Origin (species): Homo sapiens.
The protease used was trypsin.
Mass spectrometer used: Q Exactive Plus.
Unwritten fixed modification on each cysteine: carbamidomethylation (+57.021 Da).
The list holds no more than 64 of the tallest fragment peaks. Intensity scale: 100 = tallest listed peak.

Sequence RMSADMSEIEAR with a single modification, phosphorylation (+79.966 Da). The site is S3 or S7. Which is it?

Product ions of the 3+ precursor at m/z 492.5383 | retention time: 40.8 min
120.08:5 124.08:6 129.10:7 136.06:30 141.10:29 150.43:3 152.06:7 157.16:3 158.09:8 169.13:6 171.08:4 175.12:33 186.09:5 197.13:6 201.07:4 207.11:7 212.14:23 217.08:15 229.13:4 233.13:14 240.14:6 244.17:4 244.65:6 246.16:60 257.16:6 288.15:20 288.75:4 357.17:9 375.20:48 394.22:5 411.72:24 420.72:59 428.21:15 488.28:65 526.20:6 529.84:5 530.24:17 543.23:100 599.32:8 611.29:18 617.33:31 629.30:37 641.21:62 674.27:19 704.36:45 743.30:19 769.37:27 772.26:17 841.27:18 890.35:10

The modification is placed on S3, which gives RMS[Phospho]ADMSEIEAR. Compatible with b5 at 641.21, y6 at 704.36 and b6 at 772.26: S3. Not compatible: S7.

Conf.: high, 99%
Annotation: 136.06 is b2-NH3(2+), 158.09 is y1-NH3, 175.12 is y1, 217.08 is internal SE, 229.13 is y2-NH3, 244.65 is y4(2+), 246.16 is y2, 288.15 is b2, 357.17 is b3-H3PO4, 375.20 is y3, 428.21 is b4-H3PO4, 488.28 is y4, 543.23 is b5-H3PO4, 599.32 is y5-H2O, 617.33 is y5, 641.21 is b5, 674.27 is b6-H3PO4, 704.36 is y6, 772.26 is b6, 841.27 is b7-H2O, 890.35 is b8-H3PO4